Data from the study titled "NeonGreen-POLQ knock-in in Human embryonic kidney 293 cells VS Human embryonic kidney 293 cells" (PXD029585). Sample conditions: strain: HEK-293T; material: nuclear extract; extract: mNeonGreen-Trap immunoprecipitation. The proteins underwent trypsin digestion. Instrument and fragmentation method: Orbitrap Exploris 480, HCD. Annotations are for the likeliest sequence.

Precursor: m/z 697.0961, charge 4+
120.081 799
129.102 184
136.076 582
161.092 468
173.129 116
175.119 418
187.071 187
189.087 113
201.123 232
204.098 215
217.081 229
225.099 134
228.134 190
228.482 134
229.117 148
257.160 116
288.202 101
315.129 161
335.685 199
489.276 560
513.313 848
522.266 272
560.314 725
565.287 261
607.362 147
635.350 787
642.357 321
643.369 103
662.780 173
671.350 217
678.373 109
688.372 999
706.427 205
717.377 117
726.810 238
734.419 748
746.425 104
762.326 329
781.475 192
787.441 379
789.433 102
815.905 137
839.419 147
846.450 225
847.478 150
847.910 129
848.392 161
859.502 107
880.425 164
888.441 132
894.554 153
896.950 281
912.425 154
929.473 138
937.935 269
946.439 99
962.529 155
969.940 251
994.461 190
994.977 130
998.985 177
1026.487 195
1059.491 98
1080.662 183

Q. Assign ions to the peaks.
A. y1 at 175.119; y2 at 288.202; y4 at 513.313; y4++ at 257.160; y5 at 642.357; y6 at 789.433; y7 at 846.450; y14++ at 847.910; y15++ at 912.425; y16++ at 969.940; y17++ at 1026.487; b4 at 522.266; b5 at 635.350; b6 at 734.419; b8 at 962.529; b12++ at 717.377; b15++ at 896.950; b17++ at 998.985; y14-CH4SO++ at 815.905; y15-CH4SO++ at 880.425; y16-CH4SO++ at 937.935; b15-NH3++ at 888.441; a6 at 706.427; int. AD at 187.071; int. LD-CO at 201.123; int. LD at 229.117; F immonium at 120.081; Y immonium at 136.076

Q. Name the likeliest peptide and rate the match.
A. RTTYLVLDEADRMLDM[Oxidation]GFEPQIR - very likely / RTTYLVLDEADRM[Oxidation]LDMGFEPQIR - long shot
The fragments leave the site open.